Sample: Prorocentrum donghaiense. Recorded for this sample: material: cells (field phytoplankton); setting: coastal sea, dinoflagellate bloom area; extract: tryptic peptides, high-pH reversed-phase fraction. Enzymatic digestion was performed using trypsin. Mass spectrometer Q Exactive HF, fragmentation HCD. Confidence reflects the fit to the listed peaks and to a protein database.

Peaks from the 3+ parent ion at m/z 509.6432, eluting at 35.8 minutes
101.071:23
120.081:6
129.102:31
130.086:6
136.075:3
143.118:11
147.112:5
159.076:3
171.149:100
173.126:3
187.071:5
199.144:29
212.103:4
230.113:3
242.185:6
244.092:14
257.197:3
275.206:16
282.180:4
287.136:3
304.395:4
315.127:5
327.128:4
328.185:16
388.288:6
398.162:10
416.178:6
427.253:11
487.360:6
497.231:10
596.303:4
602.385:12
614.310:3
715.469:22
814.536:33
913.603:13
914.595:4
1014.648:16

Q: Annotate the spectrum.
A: 147.11 -> y1 +K, 275.21 -> y2 +K, 388.29 -> y3 +L, 487.36 -> y4 +V, 602.39 -> y5 +D, 715.47 -> y6 +I, 814.54 -> y7 +V, 913.60 -> y8 +V, 1014.65 -> y9 +T, 199.14 -> b2 +VV, 614.31 -> b6, 129.10 -> y1-H2O, 130.09 -> y1-NH3, 257.20 -> y2-H2O, 596.30 -> b6-H2O, 171.15 -> a2, 242.19 -> a3, 159.08 -> int AD-CO, 187.07 -> int AD, 212.10 -> int QT-H2O, 230.11 -> int QT, 244.09 -> int DQ, 315.13 -> int ADQ, 328.19 -> int VID, 416.18 -> int ADQT, 427.25 -> int VVID, 101.07 -> imm(Q)

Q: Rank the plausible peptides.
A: VVADQTVVIDVLKK (very high)

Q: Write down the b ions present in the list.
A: b2 and b6.